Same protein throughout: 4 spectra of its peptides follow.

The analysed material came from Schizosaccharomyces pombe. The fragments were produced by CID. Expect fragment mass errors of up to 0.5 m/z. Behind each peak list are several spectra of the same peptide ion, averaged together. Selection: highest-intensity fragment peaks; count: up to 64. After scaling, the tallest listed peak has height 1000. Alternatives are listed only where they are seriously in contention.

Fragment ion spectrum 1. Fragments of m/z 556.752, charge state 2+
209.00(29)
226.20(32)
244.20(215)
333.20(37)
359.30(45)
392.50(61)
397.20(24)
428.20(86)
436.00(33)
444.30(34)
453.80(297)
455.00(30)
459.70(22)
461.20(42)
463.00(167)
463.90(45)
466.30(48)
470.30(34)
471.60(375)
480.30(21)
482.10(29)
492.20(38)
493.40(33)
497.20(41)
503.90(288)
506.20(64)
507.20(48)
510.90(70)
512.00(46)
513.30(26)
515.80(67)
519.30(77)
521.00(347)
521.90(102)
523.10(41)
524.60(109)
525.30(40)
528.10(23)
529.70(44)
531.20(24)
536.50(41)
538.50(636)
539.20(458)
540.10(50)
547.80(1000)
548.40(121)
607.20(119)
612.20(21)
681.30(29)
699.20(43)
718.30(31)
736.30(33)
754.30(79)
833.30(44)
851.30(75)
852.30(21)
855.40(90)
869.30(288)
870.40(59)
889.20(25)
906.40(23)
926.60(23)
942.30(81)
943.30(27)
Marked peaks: 547.80: precursor-H2O 2+, 471.60: y8 2+, 869.30: b8, 244.20: y2, 607.20: y5 or b6, 855.40: y7, 428.20: y7 2+, 942.30: y8, 851.30: b8-H2O, 870.40: b8 13C, 226.20: y2-H2O, 943.30: y8 13C, 852.30: b8-H2O 13C
Best match: GLSTM[Oxidation]TM[Oxidation]DPK - 99%

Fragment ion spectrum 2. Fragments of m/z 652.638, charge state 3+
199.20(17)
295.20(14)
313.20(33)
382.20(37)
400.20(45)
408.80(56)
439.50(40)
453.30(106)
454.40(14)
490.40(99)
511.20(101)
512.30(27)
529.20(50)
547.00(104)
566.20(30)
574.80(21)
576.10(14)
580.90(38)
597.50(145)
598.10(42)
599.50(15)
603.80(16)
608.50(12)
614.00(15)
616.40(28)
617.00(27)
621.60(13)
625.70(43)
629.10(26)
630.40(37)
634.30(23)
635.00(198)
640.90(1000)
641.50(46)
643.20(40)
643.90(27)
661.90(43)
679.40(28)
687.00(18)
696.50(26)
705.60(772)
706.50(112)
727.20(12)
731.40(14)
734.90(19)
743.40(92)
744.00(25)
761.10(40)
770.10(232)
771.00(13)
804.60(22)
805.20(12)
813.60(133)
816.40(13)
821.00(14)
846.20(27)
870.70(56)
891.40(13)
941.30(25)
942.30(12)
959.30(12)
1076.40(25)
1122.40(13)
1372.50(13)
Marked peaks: 705.60: y11 2+, 770.10: y12 2+, 597.50: y9 2+, 813.60: y13 2+, 453.30: y3, 547.00: y8 2+ or b5, 490.40: y7 2+, 743.40: b13-H2O 2+, 408.80: y6 2+, 870.70: y14 2+, 529.20: b5-H2O, 400.20: b4-H2O, 661.90: y10 2+, 580.90: y14 3+, 630.40: b11-H2O 2+, 313.20: b3-H2O, 566.20: y4, 679.40: y5, 634.30: b6, 454.40: y3 13C
Best match: ESNSESETLYHLIYDR - 99%

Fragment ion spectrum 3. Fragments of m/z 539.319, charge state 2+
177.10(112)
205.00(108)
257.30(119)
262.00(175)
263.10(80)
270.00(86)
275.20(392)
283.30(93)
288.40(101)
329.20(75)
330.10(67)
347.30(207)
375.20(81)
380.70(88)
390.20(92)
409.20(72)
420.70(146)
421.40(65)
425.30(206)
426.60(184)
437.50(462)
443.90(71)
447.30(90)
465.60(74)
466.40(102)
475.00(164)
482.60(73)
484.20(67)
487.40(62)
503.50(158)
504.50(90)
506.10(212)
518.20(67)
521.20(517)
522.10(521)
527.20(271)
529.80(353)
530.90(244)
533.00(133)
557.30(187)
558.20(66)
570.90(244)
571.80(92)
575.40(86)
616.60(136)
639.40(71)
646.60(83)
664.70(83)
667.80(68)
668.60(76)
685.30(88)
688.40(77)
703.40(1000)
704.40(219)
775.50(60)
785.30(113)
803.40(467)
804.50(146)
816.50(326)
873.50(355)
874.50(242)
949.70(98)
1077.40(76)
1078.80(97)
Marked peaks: 703.40: y6, 803.40: b8, 437.50: y8 2+, 275.20: y2, 873.50: y8, 816.50: y7, 874.50: y8 13C, 704.40: y6 13C, 557.30: b6-H2O, 262.00: b3, 804.50: b8 13C, 785.30: b8-H2O, 177.10: a2, 205.00: b2, 466.40: b9 2+, 390.20: y3, 575.40: b6, 375.20: b4, 688.40: b7, 409.20: y7 2+, 558.20: b6-H2O 13C, 775.50: a8
Best match: GFGISLIDKK - 99%

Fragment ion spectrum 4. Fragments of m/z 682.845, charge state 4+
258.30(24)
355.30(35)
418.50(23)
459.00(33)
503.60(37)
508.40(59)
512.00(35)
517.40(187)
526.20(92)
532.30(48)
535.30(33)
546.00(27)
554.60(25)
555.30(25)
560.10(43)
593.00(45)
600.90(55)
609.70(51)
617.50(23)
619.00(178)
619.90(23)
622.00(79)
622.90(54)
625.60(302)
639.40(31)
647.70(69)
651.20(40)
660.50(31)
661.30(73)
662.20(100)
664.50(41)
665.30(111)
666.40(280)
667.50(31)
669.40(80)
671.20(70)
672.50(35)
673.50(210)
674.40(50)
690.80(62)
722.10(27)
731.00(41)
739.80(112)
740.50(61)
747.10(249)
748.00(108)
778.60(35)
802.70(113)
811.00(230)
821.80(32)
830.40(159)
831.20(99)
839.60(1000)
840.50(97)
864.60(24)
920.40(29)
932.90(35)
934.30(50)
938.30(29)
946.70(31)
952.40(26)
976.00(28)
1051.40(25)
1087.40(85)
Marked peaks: 839.60: y14 2+, 625.60: y10 2+, 666.40: b13-H2O 2+ or b18 3+, 747.10: y12 2+, 811.00: y13 2+, 517.40: b10-H2O 2+, 619.00: b12 2+, 830.40: y7, 739.80: b14 2+, 665.30: b6, 526.20: b10 2+, 532.30: b5-H2O, 778.60: b7, 976.00: y17 2+, 952.40: b9, 1051.40: b10
Best match: AIHDLDISSVGQLEPWHPTELDQK - 99%

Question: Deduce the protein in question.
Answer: Intermembrane lipid transfer protein vps1302 (vps1302, O42926).